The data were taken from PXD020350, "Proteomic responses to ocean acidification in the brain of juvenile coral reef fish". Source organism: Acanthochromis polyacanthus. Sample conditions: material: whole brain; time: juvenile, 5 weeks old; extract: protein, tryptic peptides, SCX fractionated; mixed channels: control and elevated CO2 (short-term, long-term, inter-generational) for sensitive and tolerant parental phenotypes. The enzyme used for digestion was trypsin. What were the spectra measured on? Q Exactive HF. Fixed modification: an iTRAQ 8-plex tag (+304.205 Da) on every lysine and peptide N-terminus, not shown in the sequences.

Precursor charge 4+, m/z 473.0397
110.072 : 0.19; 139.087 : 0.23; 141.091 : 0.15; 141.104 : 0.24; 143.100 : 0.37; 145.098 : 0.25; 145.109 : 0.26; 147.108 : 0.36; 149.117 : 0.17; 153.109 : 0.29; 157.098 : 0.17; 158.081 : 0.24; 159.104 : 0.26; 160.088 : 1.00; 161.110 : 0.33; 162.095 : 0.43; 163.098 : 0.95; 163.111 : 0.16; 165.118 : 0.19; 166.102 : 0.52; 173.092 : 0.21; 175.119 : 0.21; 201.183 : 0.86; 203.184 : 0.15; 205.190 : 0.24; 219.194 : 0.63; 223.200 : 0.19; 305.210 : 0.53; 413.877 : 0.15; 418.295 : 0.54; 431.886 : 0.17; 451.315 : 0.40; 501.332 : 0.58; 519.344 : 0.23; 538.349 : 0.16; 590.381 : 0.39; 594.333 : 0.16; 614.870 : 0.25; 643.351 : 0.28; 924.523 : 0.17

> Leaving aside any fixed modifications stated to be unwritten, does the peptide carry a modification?
Negative.

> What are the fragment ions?
- y1, 451.315
- y2, 538.349
- y9++, 614.870
- b1, 418.295
- b2, 519.344
- b3, 590.381
- b2-H2O, 501.332
- tag ion, 305.210

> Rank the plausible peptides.
- ITAAPVRPSGPSK	99%

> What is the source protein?
Coatomer subunit delta (A0A3Q1EFZ6), residues 212 to 224.

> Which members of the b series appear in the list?
b1, b2 and b3.

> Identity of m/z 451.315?
m/z 451.315 is due to y1, that is, the last residue (K), charge 1+.

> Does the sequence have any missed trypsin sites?
It has none.